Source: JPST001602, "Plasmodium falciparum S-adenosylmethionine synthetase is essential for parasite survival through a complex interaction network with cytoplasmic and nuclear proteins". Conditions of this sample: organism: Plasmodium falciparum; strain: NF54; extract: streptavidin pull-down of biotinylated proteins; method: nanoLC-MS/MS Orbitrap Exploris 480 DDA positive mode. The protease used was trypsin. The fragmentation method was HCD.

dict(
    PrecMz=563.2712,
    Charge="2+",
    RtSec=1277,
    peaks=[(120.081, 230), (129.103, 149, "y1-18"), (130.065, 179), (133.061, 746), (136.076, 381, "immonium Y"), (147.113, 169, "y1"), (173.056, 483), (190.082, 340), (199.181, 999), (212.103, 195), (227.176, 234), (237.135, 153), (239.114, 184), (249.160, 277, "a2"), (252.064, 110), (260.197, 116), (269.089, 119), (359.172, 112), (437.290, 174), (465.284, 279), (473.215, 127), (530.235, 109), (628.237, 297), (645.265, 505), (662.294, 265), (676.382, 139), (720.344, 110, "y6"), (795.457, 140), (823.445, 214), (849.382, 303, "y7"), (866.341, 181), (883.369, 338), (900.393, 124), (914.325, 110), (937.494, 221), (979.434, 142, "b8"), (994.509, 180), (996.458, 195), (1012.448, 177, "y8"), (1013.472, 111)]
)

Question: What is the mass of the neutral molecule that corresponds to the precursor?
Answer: Taking the proton mass 1.00728 off the m/z and then multiplying by 2 gives 1124.528 Da.

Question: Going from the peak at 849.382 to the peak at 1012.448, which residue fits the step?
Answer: The gap equals 163.066 and corresponds to tyrosine (Y), which has a residue mass of 163.063.

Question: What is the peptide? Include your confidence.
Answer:
1. IYELDEDTK	firm, 99%

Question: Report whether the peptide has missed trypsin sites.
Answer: There are none.

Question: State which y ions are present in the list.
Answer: y1, y6, y7 and y8.

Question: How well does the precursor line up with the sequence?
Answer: Calc. m/z 563.2691, error +3.7 ppm.